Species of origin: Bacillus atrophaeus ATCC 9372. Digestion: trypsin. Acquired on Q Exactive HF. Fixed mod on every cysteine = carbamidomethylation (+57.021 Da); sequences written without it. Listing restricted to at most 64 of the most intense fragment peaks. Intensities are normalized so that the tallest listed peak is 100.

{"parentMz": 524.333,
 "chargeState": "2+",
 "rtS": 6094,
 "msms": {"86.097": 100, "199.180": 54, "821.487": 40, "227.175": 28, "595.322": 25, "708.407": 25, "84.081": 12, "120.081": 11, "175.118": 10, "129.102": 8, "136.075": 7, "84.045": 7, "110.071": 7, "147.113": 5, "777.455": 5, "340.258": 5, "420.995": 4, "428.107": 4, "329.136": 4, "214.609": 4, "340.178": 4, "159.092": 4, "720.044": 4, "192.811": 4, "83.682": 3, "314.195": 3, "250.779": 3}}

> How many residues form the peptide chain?
Length: 9 residues.

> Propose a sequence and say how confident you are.
IIILTTFAR - 0.99

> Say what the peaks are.
86.097 [imm L/I], 199.180 [a2], 821.487 [y7], 227.175 [b2], 595.322 [y5], 708.407 [y6], 120.081 [imm F], 175.118 [y1], 340.258 [b3]

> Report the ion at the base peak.
m/z: 86.097 | Ion: imm L/I | Description: the immonium ion of leucine or isoleucine